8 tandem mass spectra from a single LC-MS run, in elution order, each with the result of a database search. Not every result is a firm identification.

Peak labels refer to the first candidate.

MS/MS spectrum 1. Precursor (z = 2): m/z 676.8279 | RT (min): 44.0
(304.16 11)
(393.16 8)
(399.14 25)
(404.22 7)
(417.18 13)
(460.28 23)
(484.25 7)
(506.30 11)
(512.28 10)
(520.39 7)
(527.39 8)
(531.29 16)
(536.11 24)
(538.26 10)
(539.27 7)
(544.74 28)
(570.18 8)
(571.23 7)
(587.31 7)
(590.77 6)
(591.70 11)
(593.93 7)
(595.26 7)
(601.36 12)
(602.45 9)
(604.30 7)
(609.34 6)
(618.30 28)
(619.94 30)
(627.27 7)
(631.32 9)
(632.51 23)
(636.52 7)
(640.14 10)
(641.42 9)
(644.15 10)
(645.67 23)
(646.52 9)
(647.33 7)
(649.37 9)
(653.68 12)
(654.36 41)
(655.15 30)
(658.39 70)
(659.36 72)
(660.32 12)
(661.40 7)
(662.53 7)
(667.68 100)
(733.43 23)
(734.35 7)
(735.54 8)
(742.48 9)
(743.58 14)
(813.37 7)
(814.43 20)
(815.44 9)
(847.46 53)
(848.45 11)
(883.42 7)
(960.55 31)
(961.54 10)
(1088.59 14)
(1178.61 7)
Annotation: y2 +ER (304.16), y4 +GV (460.28), y5 +A (531.29), y6 +S (618.30), y7 +D (733.43), y8 +N (847.46), y9 +L (960.55), y10 +Q (1088.59), y10++ (544.74), y11++ +T (595.26), b3 +YTQ (393.16), b4 +L (506.30), b11 (1178.61), y6-NH3 (601.36), precursor-H2O++ (667.68), y7 isotope (734.35), y8 isotope (848.45), y9 isotope (961.54)
Possible peptides: {"YTQLNDSAGVER": 0.99}

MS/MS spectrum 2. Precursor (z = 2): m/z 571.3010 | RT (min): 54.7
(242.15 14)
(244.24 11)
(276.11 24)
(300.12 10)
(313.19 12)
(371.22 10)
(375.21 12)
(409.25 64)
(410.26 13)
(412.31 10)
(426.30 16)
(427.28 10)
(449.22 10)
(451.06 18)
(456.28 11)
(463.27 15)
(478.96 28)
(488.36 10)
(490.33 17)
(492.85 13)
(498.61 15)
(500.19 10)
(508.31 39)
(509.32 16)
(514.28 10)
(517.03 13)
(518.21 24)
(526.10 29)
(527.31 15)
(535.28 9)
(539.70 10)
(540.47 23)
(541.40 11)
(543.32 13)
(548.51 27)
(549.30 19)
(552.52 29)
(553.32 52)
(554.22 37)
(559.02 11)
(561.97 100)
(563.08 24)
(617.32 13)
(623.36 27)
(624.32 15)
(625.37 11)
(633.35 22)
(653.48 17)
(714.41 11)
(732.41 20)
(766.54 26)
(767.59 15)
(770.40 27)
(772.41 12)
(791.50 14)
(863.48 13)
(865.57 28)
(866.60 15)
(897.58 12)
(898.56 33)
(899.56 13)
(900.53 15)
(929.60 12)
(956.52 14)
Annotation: y3 +PHR (409.25), y4 +V (508.31), y5 +D (623.36), y6 +F (770.40), y8 +DA (956.52), y8++ (478.96), y9++ +A (514.28), b3 +LAD (300.12), b4 +A (371.22), b5 +F (518.21), b6 +D (633.35), b7 +V (732.41), y4-H2O (490.33), b7-H2O (714.41), precursor-H2O++ (561.97), y3 isotope (410.26), y4 isotope (509.32)
Possible peptides: {"LADAFDVPHR with an M+1 precursor": 0.90}

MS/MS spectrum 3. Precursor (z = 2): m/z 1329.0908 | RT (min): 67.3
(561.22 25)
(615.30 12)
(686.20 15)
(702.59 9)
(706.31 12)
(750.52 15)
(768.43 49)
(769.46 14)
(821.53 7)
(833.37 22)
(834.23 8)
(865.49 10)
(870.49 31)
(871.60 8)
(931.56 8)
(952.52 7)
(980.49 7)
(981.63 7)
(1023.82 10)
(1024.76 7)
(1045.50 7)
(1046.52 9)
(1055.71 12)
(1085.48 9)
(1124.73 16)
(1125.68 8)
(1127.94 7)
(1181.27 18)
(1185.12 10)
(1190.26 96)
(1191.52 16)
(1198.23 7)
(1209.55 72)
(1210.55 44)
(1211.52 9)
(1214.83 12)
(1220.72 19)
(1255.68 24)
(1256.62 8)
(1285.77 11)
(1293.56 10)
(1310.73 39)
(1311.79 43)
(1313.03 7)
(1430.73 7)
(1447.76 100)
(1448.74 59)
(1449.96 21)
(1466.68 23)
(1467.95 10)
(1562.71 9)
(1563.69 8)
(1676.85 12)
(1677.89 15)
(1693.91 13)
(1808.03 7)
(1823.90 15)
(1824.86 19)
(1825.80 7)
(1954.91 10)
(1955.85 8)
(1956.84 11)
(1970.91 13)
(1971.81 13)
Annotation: no assignments
Possible peptides: no reliable match

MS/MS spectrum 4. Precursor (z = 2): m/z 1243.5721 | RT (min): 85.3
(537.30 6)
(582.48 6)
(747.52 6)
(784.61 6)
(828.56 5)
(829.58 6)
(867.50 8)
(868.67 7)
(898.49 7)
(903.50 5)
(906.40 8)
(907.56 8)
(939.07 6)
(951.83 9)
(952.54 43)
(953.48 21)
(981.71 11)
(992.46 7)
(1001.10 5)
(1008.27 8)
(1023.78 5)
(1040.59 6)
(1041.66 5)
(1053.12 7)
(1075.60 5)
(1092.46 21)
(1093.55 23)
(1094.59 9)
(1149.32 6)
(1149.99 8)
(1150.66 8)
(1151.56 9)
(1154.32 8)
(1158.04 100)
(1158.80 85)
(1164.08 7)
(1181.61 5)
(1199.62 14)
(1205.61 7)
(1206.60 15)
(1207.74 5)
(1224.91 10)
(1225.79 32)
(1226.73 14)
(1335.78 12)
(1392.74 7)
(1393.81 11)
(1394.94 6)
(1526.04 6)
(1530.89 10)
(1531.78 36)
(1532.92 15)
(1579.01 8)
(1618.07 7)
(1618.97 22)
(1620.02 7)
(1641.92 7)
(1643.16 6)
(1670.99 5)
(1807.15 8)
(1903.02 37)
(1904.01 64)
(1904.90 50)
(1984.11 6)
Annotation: y6 (747.52), y7 +C(cam) (907.56), y8 +W (1093.55), y9 +I (1206.60), y10 +E (1335.78), y12 +PV (1531.78), y13 +S (1618.97), y15 +GM (1807.15), y16 +P (1904.01), y16++ (952.54), y20++ (1158.04), b6 (582.48), b9 +PGM (867.50), b12 +SPV (1150.66), b14 +EI (1392.74), b15 +W (1579.01), y8-H2O (1075.60), y17-H2O++ (1008.27), y20-H2O++ (1149.32), a11 (1023.78), y8 isotope (1094.59), y12 isotope (1532.92), y13 isotope (1620.02), y16 isotope (1904.90)
Possible peptides: {"AVPNAEPGMSPVEIWC(cam)N(deam)EAQER with an M+1 precursor": 0.70, "AVPNAEPGMSPVEIWC(cam)NEAQ(deam)ER with an M+1 precursor": 0.15}

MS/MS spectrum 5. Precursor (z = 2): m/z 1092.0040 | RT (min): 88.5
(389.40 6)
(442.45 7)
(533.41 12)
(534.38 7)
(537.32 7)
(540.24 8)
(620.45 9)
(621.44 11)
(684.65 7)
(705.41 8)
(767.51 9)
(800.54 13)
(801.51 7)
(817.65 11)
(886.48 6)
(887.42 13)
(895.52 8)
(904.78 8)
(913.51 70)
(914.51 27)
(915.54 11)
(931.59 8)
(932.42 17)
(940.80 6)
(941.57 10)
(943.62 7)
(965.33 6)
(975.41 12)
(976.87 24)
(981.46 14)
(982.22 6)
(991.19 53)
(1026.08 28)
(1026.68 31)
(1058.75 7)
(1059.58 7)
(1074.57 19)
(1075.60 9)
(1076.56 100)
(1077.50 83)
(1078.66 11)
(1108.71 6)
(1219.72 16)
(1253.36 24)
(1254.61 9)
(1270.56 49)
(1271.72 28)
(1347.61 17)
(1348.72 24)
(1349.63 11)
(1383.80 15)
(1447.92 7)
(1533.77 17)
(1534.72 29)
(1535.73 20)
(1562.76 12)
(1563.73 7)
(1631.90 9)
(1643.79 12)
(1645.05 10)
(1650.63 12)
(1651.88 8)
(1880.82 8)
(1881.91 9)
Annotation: y11 (1270.56), y12 +I (1383.80), y14 +PY (1643.79), b5 (540.24), b7 +PY (800.54), b8 +I (913.51), b9 +Y (1076.56), b16 (1880.82), b18++ +VA (1026.08), b9-H2O (1058.75), b7 isotope (801.51), b8 isotope (914.51), b9 isotope (1077.50), y11 isotope (1271.72), b16 isotope (1881.91)
Possible peptides: {"HTMGLPYIYPDNDLSYVAN": 0.90}

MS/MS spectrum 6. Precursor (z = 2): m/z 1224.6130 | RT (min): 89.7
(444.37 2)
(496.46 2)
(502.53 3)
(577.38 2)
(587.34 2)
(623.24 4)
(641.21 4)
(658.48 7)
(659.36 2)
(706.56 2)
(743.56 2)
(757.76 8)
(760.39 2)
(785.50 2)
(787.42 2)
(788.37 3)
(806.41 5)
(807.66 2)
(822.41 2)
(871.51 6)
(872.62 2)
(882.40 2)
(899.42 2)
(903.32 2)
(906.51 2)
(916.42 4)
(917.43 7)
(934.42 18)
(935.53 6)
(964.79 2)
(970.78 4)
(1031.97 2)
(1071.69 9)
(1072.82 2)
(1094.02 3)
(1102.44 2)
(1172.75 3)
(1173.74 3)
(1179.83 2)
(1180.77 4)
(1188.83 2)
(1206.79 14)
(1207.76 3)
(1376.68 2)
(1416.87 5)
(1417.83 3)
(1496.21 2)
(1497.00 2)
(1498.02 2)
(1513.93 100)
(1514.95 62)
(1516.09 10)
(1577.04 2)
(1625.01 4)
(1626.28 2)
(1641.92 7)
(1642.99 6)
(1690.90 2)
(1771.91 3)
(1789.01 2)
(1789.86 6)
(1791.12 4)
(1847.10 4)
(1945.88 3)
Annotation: y5 (502.53), y7 +GV (658.48), y9 +NV (871.51), y10 +V (970.78), y11 +T (1071.69), y12 +T (1172.75), y14 +PF (1416.87), y15 +P (1513.93), y15++ (757.76), y16 +Q (1641.92), b6 (659.36), b7 +F (806.41), b8 +Q (934.42), b12 (1376.68), b15 +TVN (1690.90), b16 +V (1789.86), b18 +GV (1945.88), y15-NH3 (1497.00), y16-NH3 (1625.01), b6-H2O (641.21), b7-H2O (788.37), b8-H2O (916.42), b8-NH3 (917.43), b16-H2O (1771.91), a8 (906.51), y9 isotope (872.62), b8 isotope (935.53), y11 isotope (1072.82), y14 isotope (1417.83), y15-NH3 isotope (1498.02), y15 isotope (1514.95), y16 isotope (1642.99)
Possible peptides: {"EDLDEGFQPPFTTVNVGVIQGGK with an M+1 precursor": 0.99}

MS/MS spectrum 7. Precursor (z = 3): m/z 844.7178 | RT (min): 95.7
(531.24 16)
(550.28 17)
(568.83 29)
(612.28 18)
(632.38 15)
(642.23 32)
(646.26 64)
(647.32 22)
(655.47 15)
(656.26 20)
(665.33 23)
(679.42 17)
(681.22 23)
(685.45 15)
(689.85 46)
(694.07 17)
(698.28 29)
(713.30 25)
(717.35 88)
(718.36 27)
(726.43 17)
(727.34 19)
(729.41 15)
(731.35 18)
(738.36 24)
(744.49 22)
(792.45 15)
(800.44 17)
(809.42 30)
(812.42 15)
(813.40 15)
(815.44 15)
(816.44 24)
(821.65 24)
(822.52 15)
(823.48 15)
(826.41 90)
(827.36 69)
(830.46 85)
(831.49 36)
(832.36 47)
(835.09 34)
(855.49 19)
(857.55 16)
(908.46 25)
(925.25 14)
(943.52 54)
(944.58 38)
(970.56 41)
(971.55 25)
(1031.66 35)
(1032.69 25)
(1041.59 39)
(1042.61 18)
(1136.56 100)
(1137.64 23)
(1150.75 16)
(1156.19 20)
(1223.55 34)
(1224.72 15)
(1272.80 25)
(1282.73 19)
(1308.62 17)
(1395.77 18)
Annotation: y4 (550.28), y5 +D (665.33), y7 +GW (908.46), y9 +PM (1136.56), y9++ (568.83), y10 +S (1223.55), y10++ (612.28), b12 (1308.62), b13 +S (1395.77), b13++ (698.28), b15++ +PM (812.42), y9 isotope (1137.64), y10 isotope (1224.72)
Possible peptides: {"NLFHDQNGPDGLSPMGWDFIDR with an M+1 precursor": 0.85}

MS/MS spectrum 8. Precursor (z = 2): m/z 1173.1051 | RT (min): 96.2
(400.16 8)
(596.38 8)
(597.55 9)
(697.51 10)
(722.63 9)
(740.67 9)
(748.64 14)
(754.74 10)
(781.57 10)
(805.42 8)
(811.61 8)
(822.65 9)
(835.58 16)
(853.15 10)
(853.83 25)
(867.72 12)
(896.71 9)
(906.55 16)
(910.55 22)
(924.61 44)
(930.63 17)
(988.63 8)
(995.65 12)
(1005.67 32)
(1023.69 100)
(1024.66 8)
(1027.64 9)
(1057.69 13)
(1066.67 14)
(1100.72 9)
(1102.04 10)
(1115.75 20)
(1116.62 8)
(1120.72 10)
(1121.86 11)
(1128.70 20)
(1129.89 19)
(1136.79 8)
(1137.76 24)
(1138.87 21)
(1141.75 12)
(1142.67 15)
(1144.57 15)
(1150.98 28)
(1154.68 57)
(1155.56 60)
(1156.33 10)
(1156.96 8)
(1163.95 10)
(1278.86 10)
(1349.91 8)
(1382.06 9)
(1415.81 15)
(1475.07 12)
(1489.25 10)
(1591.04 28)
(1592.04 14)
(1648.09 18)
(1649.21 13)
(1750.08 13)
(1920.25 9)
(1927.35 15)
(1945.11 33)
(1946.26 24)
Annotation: y3 +PQR (400.16), y5 +PV (596.38), y6 +T (697.51), y7 +G (754.74), y8 +L (867.72), y9 +Q (995.65), y10 +A (1066.67), y11 +A (1137.76), y13 +LM (1382.06), b12 (1278.86), b13 +A (1349.91), b15 +QL (1591.04), b16 +G (1648.09), b19 +TPV (1945.11), y11-NH3 (1120.72), precursor-H2O++ (1163.95), y11 isotope (1138.87), b15 isotope (1592.04), b16 isotope (1649.21), b19 isotope (1946.26)
Possible peptides: {"AGEYTQALELMAAQLGTPVPQR with an M+1 precursor": 0.90}

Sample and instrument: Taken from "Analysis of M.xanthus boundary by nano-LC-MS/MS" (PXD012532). Source species: Myxococcus xanthus DK 1622. Experimental condition: strain: DK1622; material: colony cells from interaction zone; medium: CTT agar (1.5%); pairing: wild type with wild type (non-boundary); genotype: wild type. The peptides result from digestion with trypsin. Instrument: LTQ Orbitrap Velos; fragmentation: CID. Expect fragment mass errors of up to 0.5 m/z.